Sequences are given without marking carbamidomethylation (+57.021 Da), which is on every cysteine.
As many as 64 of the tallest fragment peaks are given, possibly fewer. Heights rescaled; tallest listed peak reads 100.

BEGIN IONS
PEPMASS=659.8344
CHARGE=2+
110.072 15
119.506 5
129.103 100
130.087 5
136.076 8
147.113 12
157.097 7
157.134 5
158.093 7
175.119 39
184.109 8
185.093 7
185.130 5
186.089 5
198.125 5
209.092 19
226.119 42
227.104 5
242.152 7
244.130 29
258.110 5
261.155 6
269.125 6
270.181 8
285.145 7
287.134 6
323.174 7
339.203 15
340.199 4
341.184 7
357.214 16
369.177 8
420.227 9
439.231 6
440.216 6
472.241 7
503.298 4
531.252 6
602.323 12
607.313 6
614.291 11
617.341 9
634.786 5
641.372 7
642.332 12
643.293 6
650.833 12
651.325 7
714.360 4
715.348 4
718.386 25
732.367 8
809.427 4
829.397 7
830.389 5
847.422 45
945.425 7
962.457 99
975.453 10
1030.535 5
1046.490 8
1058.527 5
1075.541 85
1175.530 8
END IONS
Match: DKLDETNNTLR (99%)
Theoretical neutral mass: 1317.6525 Da
Mass error: +1.4 ppm
Explained intensity: 53%
Bond coverage: 8 of 10
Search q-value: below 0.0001
From protein: Isoform 3 of Dystonin (DST, Q03001-3)
Residues: 1408-1418
Protein's organism: Homo sapiens
Residues whose order the peaks leave open: N8-L10
Identified fragments: 962.457 = y8, 1075.541 = y9, 847.422 = y7, 226.119 = b2-H2O, 175.119 = y1, 244.130 = b2, 718.386 = y6, 357.214 = b3, 339.203 = b3-H2O, 602.323 = y10^2, 650.833 = prec-H2O^2, 617.341 = y5, 651.325 = prec-NH3^2, 472.241 = b4, 158.093 = y1-NH3, 945.425 = y8-NH3, 227.104 = b2-NH3, 503.298 = y4

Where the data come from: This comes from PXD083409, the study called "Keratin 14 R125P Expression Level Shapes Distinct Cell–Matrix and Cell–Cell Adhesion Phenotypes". Material from Homo sapiens was analysed. Experimental condition: material: integrin adhesion complexes from keratinocytes; time: 72 h culture; extract: DTBP-crosslinked integrin adhesion complex isolation, in-gel trypsin digestion. Proteolytic enzyme: trypsin. The experiment used Q Exactive HF as its mass spectrometer.